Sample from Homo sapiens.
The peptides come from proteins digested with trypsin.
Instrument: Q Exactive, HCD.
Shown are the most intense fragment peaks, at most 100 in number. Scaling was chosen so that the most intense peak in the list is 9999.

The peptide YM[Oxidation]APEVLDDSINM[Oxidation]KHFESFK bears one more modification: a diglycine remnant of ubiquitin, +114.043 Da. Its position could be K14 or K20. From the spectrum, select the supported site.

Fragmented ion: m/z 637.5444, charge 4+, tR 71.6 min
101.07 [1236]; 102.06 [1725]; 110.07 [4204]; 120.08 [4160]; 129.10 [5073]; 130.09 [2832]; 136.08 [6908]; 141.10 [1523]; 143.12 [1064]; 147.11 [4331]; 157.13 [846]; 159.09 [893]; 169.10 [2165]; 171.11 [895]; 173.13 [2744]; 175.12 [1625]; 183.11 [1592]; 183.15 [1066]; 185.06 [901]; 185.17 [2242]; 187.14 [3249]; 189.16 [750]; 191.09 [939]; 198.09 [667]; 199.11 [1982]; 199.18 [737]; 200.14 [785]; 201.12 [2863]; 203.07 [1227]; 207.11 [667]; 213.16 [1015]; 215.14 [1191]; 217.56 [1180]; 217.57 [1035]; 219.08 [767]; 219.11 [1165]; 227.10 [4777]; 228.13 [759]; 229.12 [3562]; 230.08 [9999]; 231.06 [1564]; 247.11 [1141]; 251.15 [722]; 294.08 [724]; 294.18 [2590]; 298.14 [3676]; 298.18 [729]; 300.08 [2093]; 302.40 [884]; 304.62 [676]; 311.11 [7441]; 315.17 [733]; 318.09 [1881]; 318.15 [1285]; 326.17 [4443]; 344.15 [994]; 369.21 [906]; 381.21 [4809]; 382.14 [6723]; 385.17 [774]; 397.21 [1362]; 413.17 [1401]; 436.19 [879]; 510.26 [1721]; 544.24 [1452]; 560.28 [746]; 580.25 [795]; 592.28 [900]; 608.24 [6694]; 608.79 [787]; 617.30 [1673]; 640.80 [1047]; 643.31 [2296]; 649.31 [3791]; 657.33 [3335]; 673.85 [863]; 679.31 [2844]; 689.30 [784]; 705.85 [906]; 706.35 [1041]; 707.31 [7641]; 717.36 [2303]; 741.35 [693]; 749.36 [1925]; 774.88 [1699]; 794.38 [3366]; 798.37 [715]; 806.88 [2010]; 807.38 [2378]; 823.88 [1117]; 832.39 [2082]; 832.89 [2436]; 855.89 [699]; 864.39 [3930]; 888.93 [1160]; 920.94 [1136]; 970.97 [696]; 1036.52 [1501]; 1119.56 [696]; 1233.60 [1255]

K14 fits y(1) at 147.11, y(3) at 381.21 and y(6) at 794.38; the alternative, K20, fails to. The modification sits at K14, so the peptide is YM[Oxidation]APEVLDDSINM[Oxidation]K[GG]HFESFK.

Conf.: 0.99
Ions assigned:
147.11: y(1)
294.18: y(2)
381.21: y(3)
510.26: y(4)
657.33: y(5)
794.38: y(6)
1036.52: y(7)
592.28: y(8)++
649.31: y(9)++
705.85: y(10)++
749.36: y(11)++
806.88: y(12)++
864.39: y(13)++
920.94: y(14)++
311.11: b(2)
382.14: b(3)
608.24: b(5)
707.31: b(6)
129.10: y(1)-H2O
130.09: y(1)-NH3
1119.56: y(8)-CH4SO
1233.60: y(9)-CH4SO
617.30: y(9)-CH4SO++
640.80: y(9)-NH3++
673.85: y(10)-CH4SO++
717.36: y(11)-CH4SO++
774.88: y(12)-CH4SO++
798.37: y(12)-NH3++
832.39: y(13)-CH4SO++
855.89: y(13)-NH3++
888.93: y(14)-CH4SO++
247.11: b(2)-CH4SO
318.15: b(3)-CH4SO
544.24: b(5)-CH4SO
643.31: b(6)-CH4SO
689.30: b(6)-H2O
580.25: a(5)
679.31: a(6)
141.10: int AP-CO
169.10: int AP
173.13: int SI-CO
183.11: int SI-H2O
185.06: int DS-H2O
185.17: int VL-CO
191.09: int M[Oxidation]A-CO
199.11: int PE-CO
200.14: int IN-CO
201.12: int SI
203.07: int DS
213.16: int VL
219.08: int M[Oxidation]A
227.10: int PE
228.13: int IN
229.12: int EV
231.06: int DD
298.14: int APE
300.08: int DDS-H2O
315.17: int SIN
318.09: int DDS
326.17: int PEV
344.15: int LDD
397.21: int APEV
102.06: Imm-E
110.07: Imm-H
120.08: Imm-F
136.08: Imm-Y
706.35: y(10)++ iso1
807.38: y(12)++ iso1
832.89: y(13)-CH4SO++ iso1